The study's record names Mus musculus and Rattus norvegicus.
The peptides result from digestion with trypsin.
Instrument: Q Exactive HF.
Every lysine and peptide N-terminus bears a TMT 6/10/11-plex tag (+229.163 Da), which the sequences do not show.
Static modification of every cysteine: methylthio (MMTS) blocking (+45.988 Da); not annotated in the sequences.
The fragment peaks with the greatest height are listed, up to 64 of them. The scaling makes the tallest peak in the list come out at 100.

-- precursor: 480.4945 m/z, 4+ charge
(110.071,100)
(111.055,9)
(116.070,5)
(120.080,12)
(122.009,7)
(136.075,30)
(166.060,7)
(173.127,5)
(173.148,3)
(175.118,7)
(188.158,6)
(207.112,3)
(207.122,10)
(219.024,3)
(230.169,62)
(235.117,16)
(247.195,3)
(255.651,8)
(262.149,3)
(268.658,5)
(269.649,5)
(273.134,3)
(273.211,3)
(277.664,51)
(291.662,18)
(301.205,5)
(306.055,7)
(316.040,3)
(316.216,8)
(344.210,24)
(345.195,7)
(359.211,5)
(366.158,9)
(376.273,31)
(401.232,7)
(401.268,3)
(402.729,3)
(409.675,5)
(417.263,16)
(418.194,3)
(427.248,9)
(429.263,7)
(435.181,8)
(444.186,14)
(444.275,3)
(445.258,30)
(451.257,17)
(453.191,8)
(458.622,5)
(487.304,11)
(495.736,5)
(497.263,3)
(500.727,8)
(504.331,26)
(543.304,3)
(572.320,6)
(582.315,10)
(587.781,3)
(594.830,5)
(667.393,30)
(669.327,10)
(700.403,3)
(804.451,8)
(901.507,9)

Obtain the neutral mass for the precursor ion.
That works out to 1917.949 Da: (m/z − 1.00728) × 4.

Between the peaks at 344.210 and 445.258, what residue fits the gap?
Spacing 101.048 -> threonine (T), residue mass 101.048.

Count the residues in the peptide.
A total of 12 residues.

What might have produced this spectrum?
NTHCSSLPHYQK
P(correct): 99%

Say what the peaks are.
mz,ion
110.071,Imm-H
136.075,Imm-Y
207.122,internal PH-CO
230.169,whole tag
235.117,internal PH
291.662,b3++
316.216,a1+
344.210,b1+
366.158,b4++
376.273,y1+
402.729,y4++
409.675,b5++
417.263,a2+
418.194,b9+++
427.248,b2-H2O+
444.186,b6-H2O++
445.258,b2+
451.257,y5++
453.191,b6++
487.304,y2-NH3+
500.727,b7-H2O++
504.331,y2+
582.315,b3+
594.830,y8++
667.393,y3+
669.327,y9++
804.451,y4+
901.507,y5+

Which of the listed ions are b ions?
b1, b2, b3, b4, b5, b6 and b9.